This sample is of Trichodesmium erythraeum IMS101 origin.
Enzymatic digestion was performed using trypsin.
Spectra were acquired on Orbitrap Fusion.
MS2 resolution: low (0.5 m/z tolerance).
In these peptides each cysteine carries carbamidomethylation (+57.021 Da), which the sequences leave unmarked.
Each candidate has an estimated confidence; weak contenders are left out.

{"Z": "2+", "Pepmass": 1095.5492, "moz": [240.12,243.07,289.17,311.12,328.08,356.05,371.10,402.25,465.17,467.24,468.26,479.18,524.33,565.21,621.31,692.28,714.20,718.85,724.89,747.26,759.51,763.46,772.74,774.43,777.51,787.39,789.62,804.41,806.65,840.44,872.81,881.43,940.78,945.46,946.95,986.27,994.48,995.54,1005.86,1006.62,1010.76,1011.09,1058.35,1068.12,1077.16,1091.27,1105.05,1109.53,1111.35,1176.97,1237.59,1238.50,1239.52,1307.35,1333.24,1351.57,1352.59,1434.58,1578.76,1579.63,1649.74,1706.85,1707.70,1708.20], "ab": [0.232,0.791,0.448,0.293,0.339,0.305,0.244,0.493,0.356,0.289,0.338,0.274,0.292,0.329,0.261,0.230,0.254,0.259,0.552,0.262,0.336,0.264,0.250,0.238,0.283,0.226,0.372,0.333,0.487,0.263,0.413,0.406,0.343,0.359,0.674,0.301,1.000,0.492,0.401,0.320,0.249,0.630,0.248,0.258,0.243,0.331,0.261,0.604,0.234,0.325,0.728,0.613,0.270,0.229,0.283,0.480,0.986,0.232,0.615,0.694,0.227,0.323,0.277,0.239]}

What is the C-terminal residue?
R, that is, arginine.

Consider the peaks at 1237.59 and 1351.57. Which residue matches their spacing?
The match is asparagine (N): gap 113.98, residue mass 114.04.

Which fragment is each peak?
289.17 y2+ +NR; 402.25 y3+ +L; 565.21 y4+ +Y; 881.43 y7+ +TNT; 994.48 y8+ +L; 1109.53 y9+ +D; 1237.59 y11+ +GA; 1351.57 y12+ +N; 1578.76 y14+ +NL; 1649.74 y15+ +A; 1706.85 y16+ +G; 243.07 b3+ +GAN; 356.05 b4+ +L; 467.24 b5-NH3+; 524.33 b6-NH3+; 995.54 y8+ isotope; 1238.50 y11+ isotope; 1579.63 y14+ isotope; 1707.70 y16+ isotope

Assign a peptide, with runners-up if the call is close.
GANLQGANLNGADLTNTYLNR 0.99

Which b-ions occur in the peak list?
b3 and b4.

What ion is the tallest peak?
m/z 994.48: y8+, the last 8 residues (LTNTYLNR), charge 1+.

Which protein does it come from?
Pentapeptide repeat (Tery_4112, Q10XA4), residues 76 to 96.